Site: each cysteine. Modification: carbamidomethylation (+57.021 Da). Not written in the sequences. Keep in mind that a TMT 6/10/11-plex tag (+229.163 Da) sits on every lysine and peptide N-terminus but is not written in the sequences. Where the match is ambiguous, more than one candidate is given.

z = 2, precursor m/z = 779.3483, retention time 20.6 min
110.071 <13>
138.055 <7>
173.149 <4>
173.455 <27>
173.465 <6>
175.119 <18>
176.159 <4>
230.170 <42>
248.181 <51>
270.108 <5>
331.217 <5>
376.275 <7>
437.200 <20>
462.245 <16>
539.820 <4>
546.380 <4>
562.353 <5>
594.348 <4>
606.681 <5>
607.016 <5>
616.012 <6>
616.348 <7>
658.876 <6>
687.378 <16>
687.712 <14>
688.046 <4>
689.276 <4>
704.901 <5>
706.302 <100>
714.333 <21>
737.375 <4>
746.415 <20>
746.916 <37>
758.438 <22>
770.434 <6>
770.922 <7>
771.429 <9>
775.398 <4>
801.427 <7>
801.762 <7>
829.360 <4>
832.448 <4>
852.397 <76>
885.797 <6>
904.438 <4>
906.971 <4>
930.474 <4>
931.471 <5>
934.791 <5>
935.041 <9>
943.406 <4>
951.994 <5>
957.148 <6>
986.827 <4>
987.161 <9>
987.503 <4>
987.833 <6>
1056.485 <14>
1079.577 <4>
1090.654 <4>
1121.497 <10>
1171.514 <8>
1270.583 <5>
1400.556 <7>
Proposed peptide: TTSSMDPGDMMR
Assignment confidence: strong, 90%
Modifications: only the fixed ones | Monoisotopic mass: 1556.6836 Da | Explained intensity: 37% | Bonds covered: 5 of 11 | Residues whose order the peaks leave open: T2-M5, P7-D9
Marked peaks:
- y1, 175.119
- y3, 437.200
- y6, 706.302
- b1, 331.217
- b5, 737.375
- b6, 852.397
- b9, 1121.497
- y6-NH3, 689.276
- internal DPG, 270.108
- whole tag, 230.170

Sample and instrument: Sample: Homo sapiens. Sample details: material: sperm from semen; clinical group: normal. Cleavage enzyme: trypsin. The spectra come from Orbitrap Fusion, and fragmentation was by HCD.